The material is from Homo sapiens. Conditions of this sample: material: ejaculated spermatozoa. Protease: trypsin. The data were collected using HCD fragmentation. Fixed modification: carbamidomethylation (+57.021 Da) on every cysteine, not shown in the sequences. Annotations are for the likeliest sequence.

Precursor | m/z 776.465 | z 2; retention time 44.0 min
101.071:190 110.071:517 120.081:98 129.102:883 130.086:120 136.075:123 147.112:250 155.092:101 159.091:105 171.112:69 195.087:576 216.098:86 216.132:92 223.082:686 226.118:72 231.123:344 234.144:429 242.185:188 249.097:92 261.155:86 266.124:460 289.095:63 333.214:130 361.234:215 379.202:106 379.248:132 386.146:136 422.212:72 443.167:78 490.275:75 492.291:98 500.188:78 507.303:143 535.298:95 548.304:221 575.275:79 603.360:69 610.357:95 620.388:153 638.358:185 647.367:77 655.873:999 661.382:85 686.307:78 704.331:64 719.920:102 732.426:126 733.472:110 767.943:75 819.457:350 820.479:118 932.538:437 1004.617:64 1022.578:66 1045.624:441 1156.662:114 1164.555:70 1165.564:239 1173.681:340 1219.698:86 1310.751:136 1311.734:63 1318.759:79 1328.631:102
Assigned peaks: 147.112 y1 +K; 234.144 y2 +S; 333.214 y3 +V; 548.304 y5 +SQ; 661.382 y6 +L; 732.426 y7 +A; 819.457 y8 +S; 932.538 y9 +L; 1045.624 y10 +I; 1173.681 y11 +Q; 1310.751 y12 +H; 655.873 y12^2; 719.920 y13^2 +K; 242.185 b2 +LK; 379.248 b3 +H; 507.303 b4 +Q; 620.388 b5 +I; 733.472 b6 +L; 1004.617 b9 +SAL; 1219.698 b11 +SQ; 610.357 b11^2; 1318.759 b12 +V; 129.102 y1-H2O; 130.086 y1-NH3; 216.132 y2-H2O; 1156.662 y11-NH3; 647.367 y12-NH3^2; 361.234 b3-H2O; 490.275 b4-NH3; 603.360 b5-NH3; 767.943 precursor-NH3^2; 216.098 internal SQ; 266.124 internal HQ; 492.291 internal HQIL; 101.071 imm Q; 110.071 imm H
Candidate: LKHQILSALSQVSK
How sure: very strong
Mods: none; Elemental formula: C69H122N20O20; Intensity explained: 67%; Protein: Sperm-associated antigen 6 (SPAG6, O75602); Organism: Homo sapiens; Neutral mass: 1550.915 Da